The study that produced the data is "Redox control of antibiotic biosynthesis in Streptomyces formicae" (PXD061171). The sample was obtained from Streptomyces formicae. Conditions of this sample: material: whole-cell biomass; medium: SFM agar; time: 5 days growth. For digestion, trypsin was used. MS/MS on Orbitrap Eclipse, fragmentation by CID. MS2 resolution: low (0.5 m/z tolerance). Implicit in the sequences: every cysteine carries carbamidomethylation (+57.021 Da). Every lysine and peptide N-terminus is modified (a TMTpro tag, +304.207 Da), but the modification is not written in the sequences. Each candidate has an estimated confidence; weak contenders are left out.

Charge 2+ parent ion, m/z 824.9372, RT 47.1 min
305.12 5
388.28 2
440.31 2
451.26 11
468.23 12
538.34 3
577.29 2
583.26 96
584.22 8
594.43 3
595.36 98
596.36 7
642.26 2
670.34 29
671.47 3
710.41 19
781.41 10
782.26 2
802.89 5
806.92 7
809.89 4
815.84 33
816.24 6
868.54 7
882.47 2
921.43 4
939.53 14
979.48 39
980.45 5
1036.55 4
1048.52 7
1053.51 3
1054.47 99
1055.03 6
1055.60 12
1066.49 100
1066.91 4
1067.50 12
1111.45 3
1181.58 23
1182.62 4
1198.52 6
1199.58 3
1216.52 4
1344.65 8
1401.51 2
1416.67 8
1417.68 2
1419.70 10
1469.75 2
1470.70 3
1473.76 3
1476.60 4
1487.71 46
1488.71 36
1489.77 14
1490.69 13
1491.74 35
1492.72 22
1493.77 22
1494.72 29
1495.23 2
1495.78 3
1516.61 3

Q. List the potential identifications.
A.
#1 YDSPTADGSK, 99%

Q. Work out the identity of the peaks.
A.
| m/z | ion |
|---|---|
| 440.31 | a1 |
| 451.26 | y1 |
| 468.23 | b1 |
| 538.34 | y2 |
| 577.29 | y3-H2O |
| 583.26 | b2 |
| 584.22 | b2 isotope |
| 595.36 | y3 |
| 596.36 | y3 isotope |
| 642.26 | a3 |
| 670.34 | b3 |
| 671.47 | b3 isotope |
| 710.41 | y4 |
| 781.41 | y5 |
| 782.26 | y5 isotope |
| 815.84 | p-H2O++ |
| 868.54 | b5 |
| 882.47 | y6 |
| 921.43 | b6-H2O |
| 939.53 | b6 |
| 979.48 | y7 |
| 980.45 | y7 isotope |
| 1036.55 | b7-H2O |
| 1048.52 | y8-H2O |
| 1054.47 | b7 |
| 1066.49 | y8 |
| 1111.45 | b8 |
| 1181.58 | y9 |
| 1182.62 | y9 isotope |
| 1198.52 | b9 |
| 1199.58 | b9 isotope |

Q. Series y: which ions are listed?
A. y1, y2, y3, y4, y5, y6, y7, y8 and y9.

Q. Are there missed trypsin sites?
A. The peptide contains none.

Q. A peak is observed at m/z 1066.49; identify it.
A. The m/z 1066.49 peak is y8, meaning the last 8 residues (SPTADGSK), charge 1+.